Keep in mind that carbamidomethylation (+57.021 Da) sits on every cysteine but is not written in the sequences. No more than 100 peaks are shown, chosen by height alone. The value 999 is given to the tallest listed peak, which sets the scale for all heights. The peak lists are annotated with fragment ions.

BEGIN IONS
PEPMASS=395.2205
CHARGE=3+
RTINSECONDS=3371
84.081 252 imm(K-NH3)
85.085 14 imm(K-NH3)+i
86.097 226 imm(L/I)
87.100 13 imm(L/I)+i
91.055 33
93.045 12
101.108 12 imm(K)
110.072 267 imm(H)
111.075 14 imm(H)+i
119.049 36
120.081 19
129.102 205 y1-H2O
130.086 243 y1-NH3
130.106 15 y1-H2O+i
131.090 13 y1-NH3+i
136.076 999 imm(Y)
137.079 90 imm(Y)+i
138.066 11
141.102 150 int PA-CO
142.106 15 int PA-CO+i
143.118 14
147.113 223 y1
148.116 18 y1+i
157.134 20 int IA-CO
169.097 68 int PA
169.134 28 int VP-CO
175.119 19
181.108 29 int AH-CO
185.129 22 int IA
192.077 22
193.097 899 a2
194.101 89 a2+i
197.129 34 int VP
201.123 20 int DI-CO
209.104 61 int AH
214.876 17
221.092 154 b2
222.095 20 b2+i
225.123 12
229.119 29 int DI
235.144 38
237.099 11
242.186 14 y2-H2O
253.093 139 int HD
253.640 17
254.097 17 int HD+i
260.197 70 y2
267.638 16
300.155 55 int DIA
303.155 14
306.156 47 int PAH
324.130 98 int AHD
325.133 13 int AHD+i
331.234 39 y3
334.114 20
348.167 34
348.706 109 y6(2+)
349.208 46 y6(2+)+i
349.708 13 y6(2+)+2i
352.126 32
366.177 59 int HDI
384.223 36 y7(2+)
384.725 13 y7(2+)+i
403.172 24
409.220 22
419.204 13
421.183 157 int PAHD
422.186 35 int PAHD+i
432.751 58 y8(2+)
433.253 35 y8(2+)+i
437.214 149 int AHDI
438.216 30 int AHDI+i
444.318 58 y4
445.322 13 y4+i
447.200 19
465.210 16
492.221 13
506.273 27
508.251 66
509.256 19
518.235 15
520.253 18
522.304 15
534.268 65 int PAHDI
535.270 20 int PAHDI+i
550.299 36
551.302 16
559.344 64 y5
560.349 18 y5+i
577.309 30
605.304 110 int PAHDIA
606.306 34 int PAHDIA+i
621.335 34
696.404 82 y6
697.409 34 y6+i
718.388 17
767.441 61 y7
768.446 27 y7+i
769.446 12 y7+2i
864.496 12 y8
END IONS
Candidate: GYVPAHDIALK [99%]
Elemental formula: C55H86N14O15
Mass error: -0.0 ppm
Share of listed intensity explained: 89%
Backbone bonds with an ion: 9 of 10
Measured neutral mass: 1182.640 Da
Order not shown by the fragments: G1-Y2

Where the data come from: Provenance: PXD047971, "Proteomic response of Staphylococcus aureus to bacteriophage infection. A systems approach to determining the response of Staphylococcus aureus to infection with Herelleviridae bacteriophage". Origin (species): Staphylococcus aureus. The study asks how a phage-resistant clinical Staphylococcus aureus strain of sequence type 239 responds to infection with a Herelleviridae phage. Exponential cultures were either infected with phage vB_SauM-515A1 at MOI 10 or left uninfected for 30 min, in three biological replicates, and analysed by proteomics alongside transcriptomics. The sample: strain: SA191REV (sequence type 239); material: cells; medium: LB. Protease used: trypsin. Tandem mass spectra were obtained on Q Exactive HF.